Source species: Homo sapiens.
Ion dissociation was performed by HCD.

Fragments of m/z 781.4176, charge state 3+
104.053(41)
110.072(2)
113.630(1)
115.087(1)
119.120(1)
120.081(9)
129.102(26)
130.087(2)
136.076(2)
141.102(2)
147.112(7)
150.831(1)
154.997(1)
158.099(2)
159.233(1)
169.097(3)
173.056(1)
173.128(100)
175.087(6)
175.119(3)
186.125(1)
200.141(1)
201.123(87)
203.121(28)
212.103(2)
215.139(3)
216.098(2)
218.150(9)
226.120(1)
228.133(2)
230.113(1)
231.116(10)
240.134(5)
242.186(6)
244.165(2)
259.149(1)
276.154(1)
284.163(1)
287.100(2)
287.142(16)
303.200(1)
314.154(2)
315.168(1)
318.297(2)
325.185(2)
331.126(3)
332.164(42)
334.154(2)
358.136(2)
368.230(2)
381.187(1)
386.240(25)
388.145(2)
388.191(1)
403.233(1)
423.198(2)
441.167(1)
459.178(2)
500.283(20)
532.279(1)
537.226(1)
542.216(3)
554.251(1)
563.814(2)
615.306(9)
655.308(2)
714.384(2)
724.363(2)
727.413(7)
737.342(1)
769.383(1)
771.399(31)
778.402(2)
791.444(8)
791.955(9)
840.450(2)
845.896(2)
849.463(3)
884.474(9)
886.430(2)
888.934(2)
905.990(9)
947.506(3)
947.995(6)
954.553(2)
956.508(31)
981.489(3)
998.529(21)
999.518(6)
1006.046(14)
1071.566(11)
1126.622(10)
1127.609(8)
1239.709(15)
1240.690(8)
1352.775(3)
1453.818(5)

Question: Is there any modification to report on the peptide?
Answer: Negative.

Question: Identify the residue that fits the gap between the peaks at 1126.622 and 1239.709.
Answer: Between the peaks lies a gap of 113.087, matching leucine or isoleucine (L/I), for which the residue mass is 113.084.

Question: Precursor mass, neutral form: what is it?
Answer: 2341.231 Da; that is (m/z − 1.00728) times 3.

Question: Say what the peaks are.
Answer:
mz,ion
147.112,y1 +K
218.150,y2 +A
386.240,y4 +PA
500.283,y5 +N
615.306,y6 +D
714.384,y7 +V
771.399,y8 +G
884.474,y9 +I
998.529,y10 +N
1126.622,y11 +K
563.814,y11++
1239.709,y12 +L
1352.775,y13 +I
1453.818,y14 +T
727.413,y14++
791.444,y16++ +GA
905.990,y18++ +ND
956.508,y19++ +T
1006.046,y20++ +V
1071.566,y21++ +M
201.123,b2 +SL
332.164,b3 +M
532.279,b5 +VT
129.102,y1-H2O
130.087,y1-NH3
200.141,y2-H2O
368.230,y4-H2O
981.489,y10-NH3
840.450,y17-NH3++
947.506,y19-H2O++
947.995,y19-NH3++
314.154,b3-H2O
173.128,a2
141.102,internal-PA-CO
169.097,internal-PA
173.056,internal-DG
203.121,internal-MV-CO
212.103,internal-NP
215.139,internal-TI
216.098,internal-TN
228.133,internal-NI
230.113,internal-GAT
231.116,internal-MV
240.134,internal-PAA
242.186,internal-LK
287.100,internal-NDG
315.168,internal-VTN
331.126,internal-TND
358.136,internal-NDGA
388.145,internal-TNDG
104.053,imm(M)

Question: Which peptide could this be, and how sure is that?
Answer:
- SLMVTNDGATILKNIGVDNPAAK - firm

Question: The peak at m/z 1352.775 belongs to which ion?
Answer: The m/z 1352.775 peak is y13, meaning the last 13 residues (ILKNIGVDNPAAK), charge 1+.

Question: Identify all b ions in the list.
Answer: b2, b3 and b5.